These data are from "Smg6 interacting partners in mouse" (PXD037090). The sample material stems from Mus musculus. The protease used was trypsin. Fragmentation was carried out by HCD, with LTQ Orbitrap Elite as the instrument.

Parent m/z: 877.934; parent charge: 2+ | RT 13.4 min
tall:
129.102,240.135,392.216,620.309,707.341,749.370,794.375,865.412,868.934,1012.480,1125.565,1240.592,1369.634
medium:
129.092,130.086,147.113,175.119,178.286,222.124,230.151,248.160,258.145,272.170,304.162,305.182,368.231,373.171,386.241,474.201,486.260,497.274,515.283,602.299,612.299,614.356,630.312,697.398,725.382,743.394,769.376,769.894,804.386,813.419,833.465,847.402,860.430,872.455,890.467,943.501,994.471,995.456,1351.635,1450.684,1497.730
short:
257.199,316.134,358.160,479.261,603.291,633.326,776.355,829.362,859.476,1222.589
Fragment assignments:
* 147.113 = y1
* 248.160 = y2
* 305.182 = y3
* 392.216 = y4
* 620.309 = y6
* 707.341 = y7
* 794.375 = y8
* 865.412 = y9
* 1012.480 = y10
* 1125.565 = y11
* 1240.592 = y12
* 1369.634 = y13
* 1497.730 = y14
* 749.370 = y14(2+)
* 813.419 = y15(2+)
* 258.145 = b2
* 386.241 = b3
* 515.283 = b4
* 630.312 = b5
* 743.394 = b6
* 890.467 = b7
* 1450.684 = b13
* 129.102 = y1-18
* 130.086 = y1-17
* 602.299 = y6-18
* 847.402 = y9-18
* 994.471 = y10-18
* 995.456 = y10-17
* 1222.589 = y12-18
* 1351.635 = y13-18
* 240.135 = b2-18
* 368.231 = b3-18
* 497.274 = b4-18
* 612.299 = b5-18
* 725.382 = b6-18
* 872.455 = b7-18
* 230.151 = a2
* 868.934 = precursor-18(2+)
* 257.199 = int(KK)
* 316.134 = int(SPM)
* 358.160 = int(EDI)
* 373.171 = int(KED)
* 474.201 = int(PMSGT)
* 486.260 = int(KEDI)
Matches: {"EKKEDIFASSPMSGTK": "99%"}
Modifications: none | Calculated monoisotopic mass: 1753.8557 Da | Share of listed intensity explained: 85% | Taxon: Mus musculus | Precursor neutral mass: 1753.853 Da